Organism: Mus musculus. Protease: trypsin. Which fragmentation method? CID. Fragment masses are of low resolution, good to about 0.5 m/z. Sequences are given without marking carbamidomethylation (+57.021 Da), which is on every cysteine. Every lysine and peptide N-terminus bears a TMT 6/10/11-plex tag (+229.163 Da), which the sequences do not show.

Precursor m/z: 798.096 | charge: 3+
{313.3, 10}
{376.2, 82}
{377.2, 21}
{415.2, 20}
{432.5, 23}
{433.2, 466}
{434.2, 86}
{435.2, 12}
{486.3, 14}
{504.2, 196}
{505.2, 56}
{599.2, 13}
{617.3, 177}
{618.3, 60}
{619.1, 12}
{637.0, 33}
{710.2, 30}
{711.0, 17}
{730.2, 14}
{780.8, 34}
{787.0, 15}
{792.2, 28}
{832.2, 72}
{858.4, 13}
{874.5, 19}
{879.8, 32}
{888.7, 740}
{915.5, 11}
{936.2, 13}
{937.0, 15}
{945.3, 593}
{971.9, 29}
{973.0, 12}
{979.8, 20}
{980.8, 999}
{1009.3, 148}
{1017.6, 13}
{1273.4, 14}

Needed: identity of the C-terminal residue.
K (lysine).

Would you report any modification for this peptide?
Modifications to report: none.

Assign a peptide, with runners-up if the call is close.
{"SENNLQEDLFDQILAGK": "99%"}

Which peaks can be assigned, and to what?
y1 = 376.2, y1 isotope = 377.2, y2-18 = 415.2, y2 = 433.2, y2 isotope = 434.2, y3 = 504.2, y3 isotope = 505.2, y4 = 617.3, y4 isotope = 618.3, b9^2+ = 637.0, b10^2+ = 710.2, parent-18^3+ = 792.2, b13^2+ = 888.7, b14^2+ = 945.3, b15^2+ = 980.8, b16^2+ = 1009.3

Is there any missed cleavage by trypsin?
There are none.

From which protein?
Serine/threonine-protein kinase DCLK2 (Dclk2, Q6PGN3), residues 592 to 608.